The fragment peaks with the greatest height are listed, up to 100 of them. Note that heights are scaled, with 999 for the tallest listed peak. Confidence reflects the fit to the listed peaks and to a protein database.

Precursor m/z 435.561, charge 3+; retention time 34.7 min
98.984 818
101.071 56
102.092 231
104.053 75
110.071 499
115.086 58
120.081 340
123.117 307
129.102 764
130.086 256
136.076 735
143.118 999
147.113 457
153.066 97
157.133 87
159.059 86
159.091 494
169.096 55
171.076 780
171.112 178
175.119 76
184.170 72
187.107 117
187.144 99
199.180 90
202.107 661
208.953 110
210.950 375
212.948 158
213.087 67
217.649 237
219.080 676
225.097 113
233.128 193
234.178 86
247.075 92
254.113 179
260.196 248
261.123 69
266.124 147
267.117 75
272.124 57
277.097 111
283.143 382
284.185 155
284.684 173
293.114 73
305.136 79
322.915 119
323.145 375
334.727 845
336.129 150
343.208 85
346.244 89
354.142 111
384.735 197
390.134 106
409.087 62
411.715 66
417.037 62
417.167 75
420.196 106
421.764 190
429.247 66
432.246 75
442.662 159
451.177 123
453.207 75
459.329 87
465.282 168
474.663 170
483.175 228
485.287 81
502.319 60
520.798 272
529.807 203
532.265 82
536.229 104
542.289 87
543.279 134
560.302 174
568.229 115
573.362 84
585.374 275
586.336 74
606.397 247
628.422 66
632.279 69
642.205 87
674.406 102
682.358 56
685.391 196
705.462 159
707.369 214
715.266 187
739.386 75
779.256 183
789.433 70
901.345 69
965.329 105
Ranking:
* DMESHVFLKAK (99%)
Modifications: none
Calculated monoisotopic mass: 1303.6595 Da
Species: Mus musculus
Residues the ladder does not order: D1-M2, K9-A10
Peaks accounted for: 147.113 y1; 346.244 y3; 459.329 y4; 606.397 y5; 705.462 y6; 421.764 y7 2+; 465.282 y8 2+; 529.807 y9 2+; 247.075 b2; 129.102 y1-H2O; 130.086 y1-NH3; 520.798 y9-H2O 2+; 219.080 a2; 104.053 imm. M; 110.071 imm. H; 120.081 imm. F

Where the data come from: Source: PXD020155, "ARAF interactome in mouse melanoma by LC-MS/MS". The sample was taken from Mus musculus. NP40 lysis; anti-ARAF immunoprecipitation with protein-A magnetic beads; on-bead trypsin/LysC digestion; C18 StageTip desalting; nanoLC on a 50 cm C18 column; Q Exactive HF-X, data-dependent top-20 HCD, label-free. Recorded for this sample: strain: NRAS-mutated mouse melanoma cells; material: cultured melanoma cells; medium: HAM F-12 with 10% fetal bovine serum; extract: anti-ARAF immunoprecipitation, on-bead tryptic digest. The protein sample was treated with trypsin for digestion. Acquisition details: instrument Q Exactive HF-X, fragmentation HCD.